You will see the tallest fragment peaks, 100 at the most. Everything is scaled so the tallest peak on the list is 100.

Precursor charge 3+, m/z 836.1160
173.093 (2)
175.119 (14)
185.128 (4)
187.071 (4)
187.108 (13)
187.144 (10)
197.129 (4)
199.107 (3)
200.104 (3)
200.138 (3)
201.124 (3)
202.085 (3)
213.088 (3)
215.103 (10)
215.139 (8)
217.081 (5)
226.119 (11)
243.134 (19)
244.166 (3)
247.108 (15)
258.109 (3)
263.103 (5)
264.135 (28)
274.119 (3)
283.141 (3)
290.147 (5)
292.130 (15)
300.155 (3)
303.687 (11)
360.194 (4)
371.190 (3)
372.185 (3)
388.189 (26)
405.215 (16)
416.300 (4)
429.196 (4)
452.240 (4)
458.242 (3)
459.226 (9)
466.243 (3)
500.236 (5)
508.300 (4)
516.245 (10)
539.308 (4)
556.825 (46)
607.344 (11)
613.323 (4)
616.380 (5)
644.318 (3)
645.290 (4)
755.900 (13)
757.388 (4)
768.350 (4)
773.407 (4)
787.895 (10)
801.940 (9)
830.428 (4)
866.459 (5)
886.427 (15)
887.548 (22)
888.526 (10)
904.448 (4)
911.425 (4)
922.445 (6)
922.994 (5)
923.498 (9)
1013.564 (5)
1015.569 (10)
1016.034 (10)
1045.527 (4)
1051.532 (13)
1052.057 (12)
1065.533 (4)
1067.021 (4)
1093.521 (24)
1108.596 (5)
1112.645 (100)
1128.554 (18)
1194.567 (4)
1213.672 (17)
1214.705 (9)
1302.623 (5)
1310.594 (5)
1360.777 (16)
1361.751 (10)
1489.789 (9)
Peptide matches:
1. QYLAGELELEFTPQGTLAEKLR - 99%
Molecular formula: C113H180N28O36
Monoisotopic mass: 2505.3115 Da
Explained intensity: 66%
Backbone bonds with an ion: 15 of 21
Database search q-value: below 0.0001
Precursor neutral mass: 2505.326 Da
What each peak is:
y1	175.12
y3	416.30
y5	616.38
y8	887.55
y9	1015.57
y9(2+)	508.30
y10	1112.65
y10(2+)	556.83
y11	1213.67
y11(2+)	607.34
y12	1360.78
y13	1489.79
y14(2+)	801.94
y15(2+)	866.46
y16(2+)	922.99
y18(2+)	1016.03
b2	292.13
b3	405.22
b8	904.45
y3-NH3(2+)	200.14
b2-H2O	274.12
b3-NH3	388.19
b4-H2O	458.24
b4-NH3	459.23
b5-NH3	516.25
b6-NH3	645.29
b7-H2O	757.39
b8-H2O	886.43
b10-H2O	1128.55
a2	264.14
parent-NH3(3+)	830.43
int LA	185.13
int GE	187.07
int TL-CO	187.14
int TL-H2O	197.13
int TP	199.11
int TL	215.14
int PQ	226.12
int EL	243.13
int AGE	258.11
int PQG	283.14
int GEL	300.16
int GELE	429.20
y16(2+) 13C	923.50

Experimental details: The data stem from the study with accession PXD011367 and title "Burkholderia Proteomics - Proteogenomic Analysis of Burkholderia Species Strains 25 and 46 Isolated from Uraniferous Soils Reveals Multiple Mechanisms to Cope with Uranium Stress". The sample under study is from Burkholderia sp. H5.7(2011). The sample: strain: SRS-46; genome: SAMN08567954; material: cells; treatment: uranyl nitrate; dose: 1000 µM uranium; time: 1 day; medium: 4 M medium with 0.04% yeast extract. Digestion protease: trypsin. Run on Q Exactive.